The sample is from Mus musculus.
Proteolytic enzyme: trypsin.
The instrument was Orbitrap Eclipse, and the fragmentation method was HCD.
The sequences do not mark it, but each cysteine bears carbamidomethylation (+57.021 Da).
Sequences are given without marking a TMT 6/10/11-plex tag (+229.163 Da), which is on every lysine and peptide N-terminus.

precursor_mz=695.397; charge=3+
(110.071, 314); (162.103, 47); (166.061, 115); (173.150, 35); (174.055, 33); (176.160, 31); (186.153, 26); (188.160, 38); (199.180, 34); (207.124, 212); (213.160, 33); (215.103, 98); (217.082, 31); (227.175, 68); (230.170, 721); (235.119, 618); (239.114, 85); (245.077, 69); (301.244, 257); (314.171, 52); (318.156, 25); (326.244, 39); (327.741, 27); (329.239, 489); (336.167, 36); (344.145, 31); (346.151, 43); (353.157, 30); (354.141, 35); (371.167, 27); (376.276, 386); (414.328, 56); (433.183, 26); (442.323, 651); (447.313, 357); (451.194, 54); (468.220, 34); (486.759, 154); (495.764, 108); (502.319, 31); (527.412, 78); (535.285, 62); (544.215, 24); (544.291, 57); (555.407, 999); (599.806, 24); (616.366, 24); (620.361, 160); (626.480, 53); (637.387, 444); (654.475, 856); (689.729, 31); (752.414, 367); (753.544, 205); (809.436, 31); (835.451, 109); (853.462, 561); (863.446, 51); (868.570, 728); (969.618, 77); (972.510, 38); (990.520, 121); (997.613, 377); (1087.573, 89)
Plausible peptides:
1. VLLVVDEPHTDW[Trp->Kynurenin]AK (90%)
Intensity explained: 94%
Measured neutral mass: 2083.169 Da
Assignments:
Imm-H: 110.07
internal LL-CO: 199.18
internal PH-CO: 207.12
internal LV: 213.16
internal VD: 215.10
internal TD: 217.08
internal LL: 227.18
cleaved tag: 230.17
internal PH: 235.12
internal HT: 239.11
internal DE: 245.08
a1: 301.24
internal VVD: 314.17
internal PHT-H2O: 318.16
internal LLV: 326.24
b1: 329.24
internal PHT: 336.17
internal VDE: 344.15
internal HTD: 354.14
y1: 376.28
a2: 414.33
b2: 442.32
y2: 447.31
internal PHTD: 451.19
y6-H2O++: 486.76
y6++: 495.76
a3: 527.41
y7-H2O++: 535.29
internal HTDW[Trp->Kynurenin]: 544.22
y7++: 544.29
b3: 555.41
y8-H2O++: 599.81
b9++: 616.37
y3-NH3: 620.36
a4: 626.48
y3: 637.39
b4: 654.48
parent-NH3+++: 689.73
y4: 752.41
b5: 753.54
y5-H2O: 835.45
y5: 853.46
b6: 868.57
a7: 969.62
y6-H2O: 972.51
y6: 990.52
b7: 997.61
y7: 1087.57